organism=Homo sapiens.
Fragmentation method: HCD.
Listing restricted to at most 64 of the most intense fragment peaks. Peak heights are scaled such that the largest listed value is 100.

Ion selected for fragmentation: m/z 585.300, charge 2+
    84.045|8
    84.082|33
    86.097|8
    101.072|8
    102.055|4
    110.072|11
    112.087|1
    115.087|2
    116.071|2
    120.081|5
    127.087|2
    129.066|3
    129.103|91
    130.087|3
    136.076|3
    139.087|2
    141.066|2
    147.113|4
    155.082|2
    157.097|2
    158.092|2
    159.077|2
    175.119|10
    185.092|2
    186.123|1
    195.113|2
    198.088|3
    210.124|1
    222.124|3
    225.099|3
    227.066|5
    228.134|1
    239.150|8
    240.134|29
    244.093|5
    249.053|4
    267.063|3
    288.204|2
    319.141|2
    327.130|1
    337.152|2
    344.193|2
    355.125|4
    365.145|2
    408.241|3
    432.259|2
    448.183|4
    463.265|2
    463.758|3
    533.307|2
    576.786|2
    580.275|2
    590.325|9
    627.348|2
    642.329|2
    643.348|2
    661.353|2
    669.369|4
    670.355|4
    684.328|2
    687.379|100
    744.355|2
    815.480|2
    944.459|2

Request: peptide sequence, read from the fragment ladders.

A neutral mass of 1168.585 Da follows from the precursor at m/z 585.300 with charge 2+.

The y ladder begins at 19.018 (water plus a proton) and is read from the C-terminus:
y1 175.119: +156.101 = R
y2 288.204: +113.085 = L/I
y4 432.259: +144.055 = a gap (could be G + S, in either order)
y5 533.307: +101.048 = T
y6 590.325: +57.018 = G
y7 687.379: +97.054 = P
y8 815.480: +128.101 = K
The whole peptide (MH+) lies 354.11 above the last y ion, matching an open gap

Starting from a proton (1.007), the b series reads from the N-terminus:
b(n) 227.066: +226.059 = an open gap
b(n) 355.125: +128.059 = Q
b(n) 580.275: +225.150 = a gap (could be K + P, in either order)

Putting the steps together: <226.059>QKPGT<144.055>LR. This is not a full sequence. L = Leu or Ile.

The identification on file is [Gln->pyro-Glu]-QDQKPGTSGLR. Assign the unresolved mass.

Gap 226.059 -> [Gln->pyro-Glu]-QD (226.059)
Gap 144.055 -> SG (144.053)
Total: 1168.584 Da calculated, 1168.585 Da from the precursor.

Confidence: 0.99
Fragment ions: a1 = 84.045, imm. K-NH3 = 84.082, imm. L/I = 86.097, imm. Q = 101.072, imm. R-NH3 = 112.087, int. PG-CO = 127.087, int. GT-H2O = 141.066, int. PG = 155.082, y1-NH3 = 158.092, int. GT = 159.077, y1 = 175.119, b2 = 227.066, int. DQ = 244.093, y2 = 288.204, a3 = 327.130, y7²⁺ = 344.193, b3 = 355.125, y8²⁺ = 408.241, y4 = 432.259, y9-H2O²⁺ = 463.265, y9-NH3²⁺ = 463.758, y5 = 533.307, p-NH3²⁺ = 576.786, b5 = 580.275, y6 = 590.325, y7-H2O = 669.369, y7-NH3 = 670.355, y7 = 687.379, y8 = 815.480